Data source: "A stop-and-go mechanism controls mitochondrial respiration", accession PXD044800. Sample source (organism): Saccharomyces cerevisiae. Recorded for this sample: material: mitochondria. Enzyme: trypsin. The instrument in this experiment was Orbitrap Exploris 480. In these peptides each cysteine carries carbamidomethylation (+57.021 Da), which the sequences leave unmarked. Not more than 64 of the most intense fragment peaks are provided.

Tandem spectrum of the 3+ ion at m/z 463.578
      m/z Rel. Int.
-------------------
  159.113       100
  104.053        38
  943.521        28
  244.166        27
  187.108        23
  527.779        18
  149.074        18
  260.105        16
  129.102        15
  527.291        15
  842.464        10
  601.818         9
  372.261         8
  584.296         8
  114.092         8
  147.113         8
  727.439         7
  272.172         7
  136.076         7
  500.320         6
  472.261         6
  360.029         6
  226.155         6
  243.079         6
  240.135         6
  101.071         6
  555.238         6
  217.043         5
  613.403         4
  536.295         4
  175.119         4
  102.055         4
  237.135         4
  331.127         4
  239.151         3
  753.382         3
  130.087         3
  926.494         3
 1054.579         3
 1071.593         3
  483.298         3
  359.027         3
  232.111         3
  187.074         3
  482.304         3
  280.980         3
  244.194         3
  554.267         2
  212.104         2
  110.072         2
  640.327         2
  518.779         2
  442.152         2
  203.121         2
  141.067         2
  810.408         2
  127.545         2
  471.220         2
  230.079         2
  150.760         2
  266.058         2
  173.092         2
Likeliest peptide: SVMQTDNLQKPK
Confidence: 99%
Elemental formula: C58H101N17O20S
Bond coverage: 8 of 11
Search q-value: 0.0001
Source protein: Mitochondrial glycine transporter YMC1 (YMC1, P32331)
Measured neutral mass: 1387.712 Da
Order taken from the database: S1-V2, T5-N7
Interpreted peaks: 147.113 y1 +K, 244.166 y2 +P, 372.261 y3 +K, 500.320 y4 +Q, 613.403 y5 +L, 943.521 y8 +TDN, 472.261 y8++, 536.295 y9++ +Q, 601.818 y10++ +M, 187.108 b2 +SV, 129.102 y1-H2O, 130.087 y1-NH3, 226.155 y2-H2O, 483.298 y4-NH3, 926.494 y8-NH3, 527.291 y9-H2O++, 527.779 y9-NH3++, 159.113 a2, 230.079 internal DN, 232.111 internal MQ-CO, 260.105 internal MQ, 331.127 internal TDN, 471.220 internal DNLQ, 101.071 imm Q, 104.053 imm M